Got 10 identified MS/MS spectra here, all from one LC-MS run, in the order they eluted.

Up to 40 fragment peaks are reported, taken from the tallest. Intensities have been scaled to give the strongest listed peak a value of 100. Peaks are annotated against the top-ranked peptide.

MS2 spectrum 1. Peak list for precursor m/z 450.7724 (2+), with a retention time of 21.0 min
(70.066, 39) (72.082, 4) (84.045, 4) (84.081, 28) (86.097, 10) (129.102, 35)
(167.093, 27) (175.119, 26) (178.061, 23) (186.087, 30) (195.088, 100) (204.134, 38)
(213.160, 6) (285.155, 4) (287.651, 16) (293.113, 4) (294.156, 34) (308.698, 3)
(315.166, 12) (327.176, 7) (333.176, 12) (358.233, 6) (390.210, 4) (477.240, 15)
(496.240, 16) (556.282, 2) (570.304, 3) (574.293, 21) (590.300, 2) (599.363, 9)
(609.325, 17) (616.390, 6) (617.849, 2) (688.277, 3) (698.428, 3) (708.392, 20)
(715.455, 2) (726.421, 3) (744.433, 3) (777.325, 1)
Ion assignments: y1 175.119, y5 616.390, y5²⁺ 308.698, y6 715.455, y6²⁺ 358.233, b2 186.087, b3 285.155, b7 726.421, y5-NH3 599.363, y6-NH3 698.428, immonium V 72.082, immonium L/I 86.097
Proposed sequence: ANVTAIRR, good
Precursor error: +0.2 ppm
Bond coverage: 3 of 7
Protein: T-complex protein 1 subunit gamma (Cct3, P80318)
Order not fixed by the main ion series: A1-N2, T4-R7
Further peaks fit a co-eluting peptide: GHVIYEGK, charge 2, m/z 451.74; its peaks: b2 195.088, y2 204.134, b3 294.156, y3 333.176, y4 496.240, b5 570.304, y5 609.325, y6 708.392

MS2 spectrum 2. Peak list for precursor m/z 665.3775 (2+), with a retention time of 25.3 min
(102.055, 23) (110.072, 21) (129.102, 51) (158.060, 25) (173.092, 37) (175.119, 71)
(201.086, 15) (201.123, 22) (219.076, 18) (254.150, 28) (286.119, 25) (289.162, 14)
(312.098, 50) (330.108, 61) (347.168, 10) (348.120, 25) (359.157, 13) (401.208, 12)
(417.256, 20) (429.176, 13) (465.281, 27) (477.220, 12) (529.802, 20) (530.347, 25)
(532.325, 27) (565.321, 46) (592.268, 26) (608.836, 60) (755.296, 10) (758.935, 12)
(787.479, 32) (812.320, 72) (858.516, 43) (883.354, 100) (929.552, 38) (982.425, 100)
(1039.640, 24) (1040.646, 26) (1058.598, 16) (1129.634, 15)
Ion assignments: y1 175.119, y2 289.162, y3 417.256, y6 787.479, y7 858.516, y8 929.552, y8²⁺ 465.281, y9 1058.598, y9²⁺ 529.802, y10 1129.634, y10²⁺ 565.321, y11²⁺ 608.836, b2 201.123, b4 401.208, b3-H2O 254.150, internal-SAEA 359.157, immonium E 102.055
Proposed sequence: LSAEAAEKLKNR, firm
Precursor error: -0.6 ppm
Bond coverage: 9 of 11
Protein: DNA replication licensing factor MCM5 (Mcm5, P49718)
Order not fixed by the main ion series: E7-L9

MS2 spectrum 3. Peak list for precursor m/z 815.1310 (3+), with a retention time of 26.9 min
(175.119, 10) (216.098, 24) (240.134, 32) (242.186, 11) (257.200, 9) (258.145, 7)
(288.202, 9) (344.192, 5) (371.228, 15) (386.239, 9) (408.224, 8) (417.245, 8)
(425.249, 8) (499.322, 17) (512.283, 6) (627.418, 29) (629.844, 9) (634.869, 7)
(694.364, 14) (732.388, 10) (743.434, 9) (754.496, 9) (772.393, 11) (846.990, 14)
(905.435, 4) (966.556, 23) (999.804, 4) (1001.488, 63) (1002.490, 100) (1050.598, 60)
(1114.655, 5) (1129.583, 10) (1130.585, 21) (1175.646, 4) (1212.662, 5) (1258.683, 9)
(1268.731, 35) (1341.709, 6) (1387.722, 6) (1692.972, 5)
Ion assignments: y1 175.119, y7 754.496, y11 1114.655, y13 1268.731, y13²⁺ 634.869, y17 1692.972, y17²⁺ 846.990, y20²⁺ 966.556, y22²⁺ 1050.598, y23³⁺ 743.434, b2 216.098, b3 344.192, b5 512.283, b12 1175.646, internal-APA 240.134, internal-PAPAA 408.224, internal-QKPA 425.249
Proposed sequence: SQKPAPAAPAQKPGTSTAPVVVGKR, good
Precursor error: +0.2 ppm
Bond coverage: 8 of 24
Protein: Kinesin-like protein (Kifc1, A0A068BFR6)
Order not fixed by the main ion series: S1-Q2, P4-A5, P6-A8, P9-K12, P13-G14, T15-A18, P19-K24

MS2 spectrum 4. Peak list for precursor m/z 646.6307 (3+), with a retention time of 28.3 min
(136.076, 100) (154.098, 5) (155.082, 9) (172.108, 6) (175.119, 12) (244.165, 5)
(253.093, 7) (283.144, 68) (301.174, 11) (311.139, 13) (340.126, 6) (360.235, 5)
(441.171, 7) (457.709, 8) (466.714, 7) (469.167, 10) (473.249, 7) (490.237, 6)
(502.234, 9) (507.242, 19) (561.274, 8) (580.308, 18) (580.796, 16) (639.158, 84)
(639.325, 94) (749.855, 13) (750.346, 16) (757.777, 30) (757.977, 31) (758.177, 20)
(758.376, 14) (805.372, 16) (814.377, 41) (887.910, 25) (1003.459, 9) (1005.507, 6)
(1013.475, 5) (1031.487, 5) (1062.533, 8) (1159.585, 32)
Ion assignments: y5²⁺ 301.174, y9 1005.507, y10 1062.533, y11 1159.585, y14²⁺ 749.855, y15²⁺ 814.377, y16²⁺ 887.910, b2 311.139, y15-H2O²⁺ 805.372, a2 283.144, internal-PG 155.082, internal-DH 253.093, internal-SDH 340.126, internal-ESDH 469.167, immonium Y 136.076
Proposed sequence: YFESDHPGPGSYPSNRK, good
Precursor error: -0.1 ppm
Bond coverage: 7 of 16
Protein: Uveal autoantigen with coiled-coil domains and ankyrin repeats (Uaca, Q8CGB3)
Order not fixed by the main ion series: S4-H6, P9-Y12, P13-K17

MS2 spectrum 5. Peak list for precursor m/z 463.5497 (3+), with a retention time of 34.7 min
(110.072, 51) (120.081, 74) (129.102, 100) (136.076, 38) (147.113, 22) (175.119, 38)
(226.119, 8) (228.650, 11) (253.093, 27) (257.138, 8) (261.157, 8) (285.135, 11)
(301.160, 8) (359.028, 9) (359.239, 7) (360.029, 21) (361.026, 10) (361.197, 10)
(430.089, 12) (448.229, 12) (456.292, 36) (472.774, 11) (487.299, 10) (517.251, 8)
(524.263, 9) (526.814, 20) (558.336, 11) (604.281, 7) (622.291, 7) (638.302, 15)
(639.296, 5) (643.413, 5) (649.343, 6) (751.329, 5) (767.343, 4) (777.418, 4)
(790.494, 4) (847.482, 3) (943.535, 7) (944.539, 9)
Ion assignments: y1 175.119, y2 361.197, y3 524.263, y4 638.302, y5 767.343, b3 301.160, b4 448.229, b6 622.291, b7 751.329, b5-H2O 517.251, b6-H2O 604.281, immonium F 120.081, immonium Y 136.076
Proposed sequence: RGSFSSENYWR, firm
Precursor error: +0.3 ppm
Bond coverage: 7 of 10
Protein: RNA demethylase ALKBH5 (Alkbh5, Q3TSG4)
Order not fixed by the main ion series: R1-S3

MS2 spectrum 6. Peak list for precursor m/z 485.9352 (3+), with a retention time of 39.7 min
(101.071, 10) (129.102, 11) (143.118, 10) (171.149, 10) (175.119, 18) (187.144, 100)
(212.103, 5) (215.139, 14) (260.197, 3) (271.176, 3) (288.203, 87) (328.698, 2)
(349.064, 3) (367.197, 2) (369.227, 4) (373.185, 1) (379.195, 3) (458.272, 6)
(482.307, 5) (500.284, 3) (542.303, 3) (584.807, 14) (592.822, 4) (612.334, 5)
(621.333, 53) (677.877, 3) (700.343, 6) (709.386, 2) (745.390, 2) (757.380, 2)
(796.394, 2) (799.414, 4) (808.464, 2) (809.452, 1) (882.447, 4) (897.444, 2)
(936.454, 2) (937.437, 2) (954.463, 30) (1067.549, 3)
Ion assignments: y1 175.119, y2 288.203, y4 500.284, y5²⁺ 328.698, y9²⁺ 542.303, y10²⁺ 592.822, y11²⁺ 621.333, y12²⁺ 677.877, b2 215.139, b11²⁺ 584.807, y2-NH3 271.176, y7-NH3 882.447, y11-H2O²⁺ 612.334, a2 187.144
Proposed sequence: TLGTAINERPDLR, firm
Precursor error: -0.3 ppm
Bond coverage: 8 of 12
Protein: RRP12-like protein (Rrp12, Q6P5B0)
Order not fixed by the main ion series: A5-E8, P10-D11

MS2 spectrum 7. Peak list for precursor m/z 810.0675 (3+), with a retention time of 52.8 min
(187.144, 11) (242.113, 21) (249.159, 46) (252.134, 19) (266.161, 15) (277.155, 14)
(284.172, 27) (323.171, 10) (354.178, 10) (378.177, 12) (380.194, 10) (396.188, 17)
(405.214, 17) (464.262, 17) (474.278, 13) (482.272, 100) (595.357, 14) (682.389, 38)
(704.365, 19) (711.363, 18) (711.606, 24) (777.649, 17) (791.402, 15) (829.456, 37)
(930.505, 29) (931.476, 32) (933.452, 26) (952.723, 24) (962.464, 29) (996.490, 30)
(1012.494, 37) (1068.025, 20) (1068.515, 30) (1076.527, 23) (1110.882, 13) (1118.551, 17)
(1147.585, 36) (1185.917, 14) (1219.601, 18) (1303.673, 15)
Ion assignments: y5 474.278, y7 704.365, y8 791.402, y10 962.464, y12 1118.551, y13 1219.601, y19²⁺ 1012.494, y20²⁺ 1076.527, b2 277.155, b3 405.214, a2 249.159
Proposed sequence: LYQYYLDHLTGVGNSTEGGRGK, good
Precursor error: -0.5 ppm
Bond coverage: 8 of 21
Protein: Transcriptional regulator ATRX (Atrx, Q61687)
Order not fixed by the main ion series: L1-Y2, Y4-L9, G11-V12, G13-N14, T16-E17, G18-K22

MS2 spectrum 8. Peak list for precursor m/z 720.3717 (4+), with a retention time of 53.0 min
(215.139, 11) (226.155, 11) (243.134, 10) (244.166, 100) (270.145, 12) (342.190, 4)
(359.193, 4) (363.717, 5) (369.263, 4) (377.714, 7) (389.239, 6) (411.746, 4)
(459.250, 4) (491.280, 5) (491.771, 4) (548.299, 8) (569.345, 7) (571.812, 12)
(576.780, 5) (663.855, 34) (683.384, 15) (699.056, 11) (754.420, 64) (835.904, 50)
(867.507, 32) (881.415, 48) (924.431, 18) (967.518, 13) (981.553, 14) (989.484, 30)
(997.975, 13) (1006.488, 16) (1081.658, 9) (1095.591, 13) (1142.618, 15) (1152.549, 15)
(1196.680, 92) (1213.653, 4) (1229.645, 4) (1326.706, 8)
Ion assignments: y3 389.239, y10 1142.618, y10²⁺ 571.812, y11 1229.645, y12 1326.706, y12²⁺ 663.855, y15²⁺ 835.904, y18²⁺ 1006.488, b5 569.345, b6 683.384, b7 754.420, b7²⁺ 377.714, b8 867.507, b9 981.553, b9²⁺ 491.280, b10 1095.591, b10²⁺ 548.299, y18-NH3²⁺ 997.975, internal-LE-CO 215.139, internal-LE 243.134
Proposed sequence: LARVENALNNLDDNPSPGDRQSLLEK, good
Precursor error: -0.1 ppm
Bond coverage: 11 of 25
Protein: Protein Shroom2 (Shroom2, A2ALU4)
Order not fixed by the main ion series: L1-E5, D12-N14, P17-L23, L24-K26

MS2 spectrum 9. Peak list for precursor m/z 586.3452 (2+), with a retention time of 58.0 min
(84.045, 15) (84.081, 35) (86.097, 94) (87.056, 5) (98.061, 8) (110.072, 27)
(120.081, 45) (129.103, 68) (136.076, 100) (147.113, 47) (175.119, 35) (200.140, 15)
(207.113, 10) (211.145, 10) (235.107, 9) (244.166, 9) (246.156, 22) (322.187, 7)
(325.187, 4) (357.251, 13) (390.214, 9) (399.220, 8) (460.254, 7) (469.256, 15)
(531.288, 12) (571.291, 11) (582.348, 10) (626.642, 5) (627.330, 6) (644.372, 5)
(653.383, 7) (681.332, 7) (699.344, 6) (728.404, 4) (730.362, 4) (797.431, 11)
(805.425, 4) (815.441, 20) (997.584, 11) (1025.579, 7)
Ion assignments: y1 147.113, y3 357.251, b6 728.404, b7 815.441, b9 1025.579, y1-H2O 129.103, b7-H2O 797.431, b7-H2O²⁺ 399.220, a1 84.045, a9 997.584, immonium K-NH3 84.081, immonium L/I 86.097, immonium F 120.081
Proposed sequence: [Gln->pyro-Glu]-QRVIFTSPIK, good
Precursor error: -0.2 ppm
Bond coverage: 3 of 9
Order not fixed by the main ion series: Q1-T6, P8-I9

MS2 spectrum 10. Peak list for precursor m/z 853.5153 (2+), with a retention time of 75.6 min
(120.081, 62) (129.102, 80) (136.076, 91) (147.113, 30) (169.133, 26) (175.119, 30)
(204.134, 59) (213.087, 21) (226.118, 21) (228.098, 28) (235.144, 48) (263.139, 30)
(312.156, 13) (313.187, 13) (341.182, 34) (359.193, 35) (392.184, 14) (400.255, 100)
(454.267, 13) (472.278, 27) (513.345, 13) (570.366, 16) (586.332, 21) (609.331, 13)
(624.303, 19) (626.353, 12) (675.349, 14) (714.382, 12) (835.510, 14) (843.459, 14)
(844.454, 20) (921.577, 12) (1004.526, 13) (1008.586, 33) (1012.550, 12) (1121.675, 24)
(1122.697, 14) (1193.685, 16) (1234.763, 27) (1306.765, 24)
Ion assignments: y1 147.113, y2 204.134, y4 400.255, y5 513.345, y6 570.366, y10 1008.586, y11 1121.675, y12 1234.763, b4 359.193, b5 472.278, b12 1193.685, b13 1306.765, y1-H2O 129.102, b3-H2O 228.098, b4-H2O 341.182, b5-H2O 454.267
Proposed sequence: ASSLILLSHTLGLPVGK, firm
Precursor error: +1.3 ppm
Bond coverage: 9 of 16
Protein: HAUS augmin-like complex subunit 5 (Haus5, Q9D786)
Order not fixed by the main ion series: A1-L4, S8-L11, P14-V15

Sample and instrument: Taxon: Mus musculus. Recorded for this sample: material: nuclear extract; extract: GFP-trap immunoprecipitate. The proteins underwent trypsin digestion. The spectra come from Q Exactive HF-X, and fragmentation was by HCD.